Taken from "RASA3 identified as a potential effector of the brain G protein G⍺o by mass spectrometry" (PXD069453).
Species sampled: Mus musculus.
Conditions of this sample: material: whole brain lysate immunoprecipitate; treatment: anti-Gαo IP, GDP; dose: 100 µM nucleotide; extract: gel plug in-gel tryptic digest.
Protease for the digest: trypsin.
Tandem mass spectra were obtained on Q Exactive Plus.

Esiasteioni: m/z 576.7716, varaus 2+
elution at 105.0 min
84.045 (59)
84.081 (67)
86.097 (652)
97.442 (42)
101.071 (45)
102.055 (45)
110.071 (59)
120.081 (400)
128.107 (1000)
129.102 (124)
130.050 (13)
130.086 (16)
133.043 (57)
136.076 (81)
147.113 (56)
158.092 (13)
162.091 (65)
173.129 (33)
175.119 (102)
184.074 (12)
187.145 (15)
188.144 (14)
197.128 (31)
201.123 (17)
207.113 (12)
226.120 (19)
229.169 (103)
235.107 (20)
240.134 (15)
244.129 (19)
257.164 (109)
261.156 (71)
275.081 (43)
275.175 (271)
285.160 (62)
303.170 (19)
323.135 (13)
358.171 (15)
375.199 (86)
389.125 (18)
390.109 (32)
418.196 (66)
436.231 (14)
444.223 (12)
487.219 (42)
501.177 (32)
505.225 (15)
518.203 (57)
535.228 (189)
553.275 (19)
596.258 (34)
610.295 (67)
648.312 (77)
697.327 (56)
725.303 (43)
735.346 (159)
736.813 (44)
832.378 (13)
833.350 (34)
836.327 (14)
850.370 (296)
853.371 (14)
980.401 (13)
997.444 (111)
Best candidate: (+42.01)-LFDSIC(+57.02)NNK, 90%
Elemental formula: C49H77N13O17S
Calculated mass: 1151.5281 Da
Mass error: +0.5 ppm
Bond coverage: 8 of 8
Neutral mass: 1151.529 Da
Order taken from the database: none
Annotation:
| m/z | ion |
|---|---|
| 84.081 | imm. K-NH3 |
| 86.097 | imm. L/I |
| 120.081 | imm. F |
| 128.107 | a1 |
| 129.102 | y1-H2O |
| 130.086 | y1-NH3 |
| 133.043 | imm. C(cam) |
| 147.113 | y1 |
| 173.129 | int SI-CO |
| 201.123 | int SI |
| 244.129 | y2-NH3 |
| 261.156 | y2 |
| 275.081 | int C(+57.02)N |
| 275.175 | a2 |
| 285.160 | b2-H2O |
| 303.170 | b2 |
| 358.171 | y3-NH3 |
| 375.199 | y3 |
| 389.125 | int C(+57.02)NN |
| 418.196 | b3 |
| 487.219 | b4-H2O |
| 505.225 | b4 |
| 518.203 | y4-NH3 |
| 535.228 | y4 |
| 648.312 | y5 |
| 735.346 | y6 |
| 833.350 | y7-NH3 |
| 850.370 | y7 |
| 997.444 | y8 |